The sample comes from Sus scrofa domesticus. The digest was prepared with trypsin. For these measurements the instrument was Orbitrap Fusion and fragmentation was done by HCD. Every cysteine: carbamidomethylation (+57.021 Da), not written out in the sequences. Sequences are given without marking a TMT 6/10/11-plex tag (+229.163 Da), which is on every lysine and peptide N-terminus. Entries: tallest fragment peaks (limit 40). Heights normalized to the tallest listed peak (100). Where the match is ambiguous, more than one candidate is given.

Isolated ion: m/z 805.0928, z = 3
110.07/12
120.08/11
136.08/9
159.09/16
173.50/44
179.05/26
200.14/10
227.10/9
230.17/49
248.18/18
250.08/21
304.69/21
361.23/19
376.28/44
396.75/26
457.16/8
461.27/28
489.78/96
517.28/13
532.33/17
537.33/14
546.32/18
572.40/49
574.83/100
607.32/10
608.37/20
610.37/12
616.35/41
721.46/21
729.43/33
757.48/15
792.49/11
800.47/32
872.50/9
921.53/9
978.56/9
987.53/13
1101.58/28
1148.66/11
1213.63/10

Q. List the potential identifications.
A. ESAVLAWDVPEN[Deamidated]DGGAPVK
Probability: 99%

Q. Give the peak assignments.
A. 376.28 -> y1, 572.40 -> y3, 757.48 -> y6, 872.50 -> y7, 987.53 -> y8, 1213.63 -> y10, 607.32 -> y10²⁺, 517.28 -> b3, 616.35 -> b4, 729.43 -> b5, 800.47 -> b6, 1101.58 -> b8, 457.16 -> internal-PEN[Deamidated]D, 159.09 -> imm(W), 230.17 -> whole tag

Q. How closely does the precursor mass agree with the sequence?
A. The calculated m/z is 805.0932, so the error is -0.5 ppm.

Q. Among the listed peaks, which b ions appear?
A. b3, b4, b5, b6 and b8.